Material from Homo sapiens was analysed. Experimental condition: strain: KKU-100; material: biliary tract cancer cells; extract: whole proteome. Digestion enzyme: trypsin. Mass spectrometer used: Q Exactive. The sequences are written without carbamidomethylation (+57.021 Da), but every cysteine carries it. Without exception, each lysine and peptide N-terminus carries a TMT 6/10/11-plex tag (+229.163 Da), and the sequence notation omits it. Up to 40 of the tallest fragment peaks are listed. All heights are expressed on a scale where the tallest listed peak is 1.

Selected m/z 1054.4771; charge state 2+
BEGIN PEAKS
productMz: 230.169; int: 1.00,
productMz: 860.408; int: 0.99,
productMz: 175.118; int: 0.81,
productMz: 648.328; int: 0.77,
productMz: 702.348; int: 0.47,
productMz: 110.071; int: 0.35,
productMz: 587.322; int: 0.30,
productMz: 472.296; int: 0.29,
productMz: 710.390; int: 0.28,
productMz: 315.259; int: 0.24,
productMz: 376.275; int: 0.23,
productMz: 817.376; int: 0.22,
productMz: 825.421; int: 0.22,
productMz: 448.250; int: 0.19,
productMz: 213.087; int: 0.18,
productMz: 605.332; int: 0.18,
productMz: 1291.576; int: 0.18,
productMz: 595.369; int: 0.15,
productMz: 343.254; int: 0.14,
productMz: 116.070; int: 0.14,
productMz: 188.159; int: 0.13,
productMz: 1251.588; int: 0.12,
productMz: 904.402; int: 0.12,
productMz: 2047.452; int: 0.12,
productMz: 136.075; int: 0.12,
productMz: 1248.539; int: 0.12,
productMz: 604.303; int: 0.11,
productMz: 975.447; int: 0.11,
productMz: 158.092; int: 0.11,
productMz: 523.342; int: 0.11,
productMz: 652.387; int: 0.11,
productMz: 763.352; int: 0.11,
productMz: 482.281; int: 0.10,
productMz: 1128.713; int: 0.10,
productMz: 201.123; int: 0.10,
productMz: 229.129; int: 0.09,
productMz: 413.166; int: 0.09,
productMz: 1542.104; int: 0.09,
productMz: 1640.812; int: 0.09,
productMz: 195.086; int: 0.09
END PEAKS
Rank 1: LEDN(deam)DSAASDPDAETTAR
Match confidence: confident
Runners-up: none in contention
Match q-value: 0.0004; From protein: Centrosomal protein of 41 kDa (CEP41, Q9BYV8); Location: 91-108; Protein's organism: Homo sapiens; Neutral mass: 2106.940 Da; Residues whose order the peaks leave open: A8-D10, A13-E14, T15-A17
Ions assigned: {"158.092": "y1-NH3", "175.118": "y1", "213.087": "int(DP)", "229.129": "y2-NH3", "230.169": "whole tag", "315.259": "a1", "343.254": "b1", "413.166": "int(PDAE)", "448.250": "y4", "472.296": "b2", "587.322": "b3", "648.328": "y6", "702.348": "b4", "763.352": "y7", "817.376": "b5", "860.408": "y8", "904.402": "b6", "975.447": "b7", "1248.539": "b10", "1291.576": "y13"}